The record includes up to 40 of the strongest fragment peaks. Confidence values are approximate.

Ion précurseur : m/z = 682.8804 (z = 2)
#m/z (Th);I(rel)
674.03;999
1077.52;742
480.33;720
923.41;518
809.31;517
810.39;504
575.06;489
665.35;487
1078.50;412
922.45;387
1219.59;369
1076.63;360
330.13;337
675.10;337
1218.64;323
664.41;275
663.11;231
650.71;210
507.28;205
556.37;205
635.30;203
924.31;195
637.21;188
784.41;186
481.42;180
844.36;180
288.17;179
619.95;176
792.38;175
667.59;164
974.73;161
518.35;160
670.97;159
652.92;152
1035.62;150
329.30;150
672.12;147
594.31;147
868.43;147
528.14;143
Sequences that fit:
1) SELLLQSNPVHK (prob. 99%)
Elemental formula: C60H101N17O19 | Monoisotopic mass: 1363.7460 Da | Matched intensity: 44% | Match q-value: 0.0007 | Protein match: glutathione transferase (KP509_20G007300, A0A8T2SDD8) | Protein's organism: Ceratopteris richardii | Observed mass: 1363.746 Da | Order not shown by the fragments: S1-E2, Q6-S7, P9-H11
Marked peaks: {"330.13": "b3", "480.33": "y4", "481.42": "y4 iso1", "518.35": "y9(2+)", "556.37": "b5", "575.06": "y10(2+)", "594.31": "y5", "664.41": "y6-NH3", "674.03": "parent-H2O(2+)", "792.38": "y7-NH3", "809.31": "y7", "868.43": "b8-NH3", "922.45": "y8", "1035.62": "y9", "1218.64": "b11"}

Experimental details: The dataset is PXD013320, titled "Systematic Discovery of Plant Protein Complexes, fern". Organism: Ceratopteris richardii. The sample: run type: fraction series; material: frond extract; extract: native extract, size exclusion chromatography. Protein cleavage by trypsin. Recorded on Orbitrap Fusion. Fragment tolerance: 0.5 m/z.